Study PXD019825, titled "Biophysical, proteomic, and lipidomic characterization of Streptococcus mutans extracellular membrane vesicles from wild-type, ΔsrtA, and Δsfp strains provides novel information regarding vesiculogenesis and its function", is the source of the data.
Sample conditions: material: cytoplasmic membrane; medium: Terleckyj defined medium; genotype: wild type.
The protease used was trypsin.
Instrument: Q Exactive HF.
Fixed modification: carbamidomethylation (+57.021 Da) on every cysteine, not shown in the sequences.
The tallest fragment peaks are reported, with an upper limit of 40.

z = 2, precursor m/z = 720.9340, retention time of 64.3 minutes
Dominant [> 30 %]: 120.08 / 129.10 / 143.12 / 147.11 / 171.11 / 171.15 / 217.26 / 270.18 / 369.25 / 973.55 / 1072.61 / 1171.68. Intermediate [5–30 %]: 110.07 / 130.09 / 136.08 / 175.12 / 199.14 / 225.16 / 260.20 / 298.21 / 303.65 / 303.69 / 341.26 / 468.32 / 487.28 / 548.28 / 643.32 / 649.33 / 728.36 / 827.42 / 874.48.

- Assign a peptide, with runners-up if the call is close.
  * GIVVVVNKWDAIK, probability 0.99

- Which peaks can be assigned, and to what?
  * 129.10 = y1-H2O
* 130.09 = y1-NH3
* 143.12 = a2
* 147.11 = y1
* 171.11 = b2
* 171.15 = internal VV-CO
* 199.14 = internal VV
* 260.20 = y2
* 270.18 = b3
* 298.21 = internal VVV
* 341.26 = a4
* 369.25 = b4
* 468.32 = b5
* 487.28 = y8(2+)
* 874.48 = y7
* 973.55 = y8
* 1072.61 = y9
* 1171.68 = y10